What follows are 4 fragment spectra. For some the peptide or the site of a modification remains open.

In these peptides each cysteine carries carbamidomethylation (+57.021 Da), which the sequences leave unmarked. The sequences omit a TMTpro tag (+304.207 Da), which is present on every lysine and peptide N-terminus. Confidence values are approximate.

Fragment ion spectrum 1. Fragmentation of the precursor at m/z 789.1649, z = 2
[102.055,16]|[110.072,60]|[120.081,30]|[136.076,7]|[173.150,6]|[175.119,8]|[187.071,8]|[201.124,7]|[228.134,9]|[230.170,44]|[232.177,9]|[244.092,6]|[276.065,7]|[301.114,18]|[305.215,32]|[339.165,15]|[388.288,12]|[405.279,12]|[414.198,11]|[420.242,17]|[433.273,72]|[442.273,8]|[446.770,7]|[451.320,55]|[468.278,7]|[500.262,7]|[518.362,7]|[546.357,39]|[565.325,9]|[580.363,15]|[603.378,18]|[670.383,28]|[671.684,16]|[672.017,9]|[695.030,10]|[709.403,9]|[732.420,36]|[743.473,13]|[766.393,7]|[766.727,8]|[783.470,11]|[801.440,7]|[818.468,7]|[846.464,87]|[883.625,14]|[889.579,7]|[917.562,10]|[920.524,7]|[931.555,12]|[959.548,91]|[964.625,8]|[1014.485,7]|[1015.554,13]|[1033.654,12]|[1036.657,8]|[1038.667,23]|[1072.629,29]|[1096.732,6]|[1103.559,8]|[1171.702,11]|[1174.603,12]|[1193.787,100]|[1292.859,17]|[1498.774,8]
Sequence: not identified

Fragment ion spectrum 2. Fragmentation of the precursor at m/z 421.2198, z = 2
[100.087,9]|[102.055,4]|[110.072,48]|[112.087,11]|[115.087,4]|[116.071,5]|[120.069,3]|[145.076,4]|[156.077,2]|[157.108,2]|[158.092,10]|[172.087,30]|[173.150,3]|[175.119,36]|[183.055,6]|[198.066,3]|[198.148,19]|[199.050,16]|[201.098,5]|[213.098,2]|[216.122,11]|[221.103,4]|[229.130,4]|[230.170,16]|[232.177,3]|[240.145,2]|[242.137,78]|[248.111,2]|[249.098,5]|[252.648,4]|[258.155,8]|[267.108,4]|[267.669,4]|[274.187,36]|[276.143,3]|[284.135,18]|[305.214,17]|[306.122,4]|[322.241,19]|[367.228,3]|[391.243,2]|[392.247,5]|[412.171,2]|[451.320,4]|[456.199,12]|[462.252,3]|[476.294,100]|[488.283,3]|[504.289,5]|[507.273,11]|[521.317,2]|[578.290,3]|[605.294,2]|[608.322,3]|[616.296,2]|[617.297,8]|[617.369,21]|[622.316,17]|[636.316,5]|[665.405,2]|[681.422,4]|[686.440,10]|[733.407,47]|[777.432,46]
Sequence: none found

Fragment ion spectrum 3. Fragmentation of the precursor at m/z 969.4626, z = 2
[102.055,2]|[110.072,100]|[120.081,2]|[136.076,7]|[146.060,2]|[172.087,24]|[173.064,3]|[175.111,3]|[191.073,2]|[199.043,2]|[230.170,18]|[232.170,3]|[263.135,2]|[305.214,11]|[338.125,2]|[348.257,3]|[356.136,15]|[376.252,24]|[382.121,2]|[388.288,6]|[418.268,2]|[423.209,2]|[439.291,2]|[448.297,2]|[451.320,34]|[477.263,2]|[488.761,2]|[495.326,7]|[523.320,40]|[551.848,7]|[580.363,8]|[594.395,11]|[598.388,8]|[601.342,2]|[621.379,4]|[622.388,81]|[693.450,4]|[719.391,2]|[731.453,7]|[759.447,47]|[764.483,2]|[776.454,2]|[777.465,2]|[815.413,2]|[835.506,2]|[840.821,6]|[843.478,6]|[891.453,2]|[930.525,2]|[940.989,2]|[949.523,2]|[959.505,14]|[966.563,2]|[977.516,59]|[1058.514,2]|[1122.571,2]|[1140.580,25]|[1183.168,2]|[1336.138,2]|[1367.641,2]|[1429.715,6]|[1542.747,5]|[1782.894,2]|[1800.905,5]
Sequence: unassigned

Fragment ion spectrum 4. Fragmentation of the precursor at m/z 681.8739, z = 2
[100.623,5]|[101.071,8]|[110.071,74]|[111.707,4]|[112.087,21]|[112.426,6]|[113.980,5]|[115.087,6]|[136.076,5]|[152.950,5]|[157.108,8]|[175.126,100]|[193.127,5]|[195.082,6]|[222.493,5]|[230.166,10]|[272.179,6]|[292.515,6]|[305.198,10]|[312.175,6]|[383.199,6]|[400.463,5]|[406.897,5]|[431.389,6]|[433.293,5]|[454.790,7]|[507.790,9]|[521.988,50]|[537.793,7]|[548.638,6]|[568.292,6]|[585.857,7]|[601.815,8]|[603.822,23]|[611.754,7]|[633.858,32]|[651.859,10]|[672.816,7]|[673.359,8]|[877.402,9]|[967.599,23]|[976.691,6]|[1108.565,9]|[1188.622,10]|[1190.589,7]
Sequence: unidentified

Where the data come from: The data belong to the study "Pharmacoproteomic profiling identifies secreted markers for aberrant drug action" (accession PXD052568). Biological source: Homo sapiens. The study profiled the effects of 46 drugs and 8 tool compounds with different levels of liver-injury concern on the secretome of HepaRG hepatocyte-like cells, using TMT-based proteomics. Intracellular thermal proteome profiling was used to link dysregulated mechanisms to extracellular markers. Secretome or cell samples prepared by SP3 with trypsin/LysC digestion, TMT or TMTpro labelling, and high-pH reversed-phase fractionation. Nano-LC C18 (50 cm) separation, data-dependent HCD on Q Exactive or Orbitrap Fusion Lumos. Enzyme: trypsin.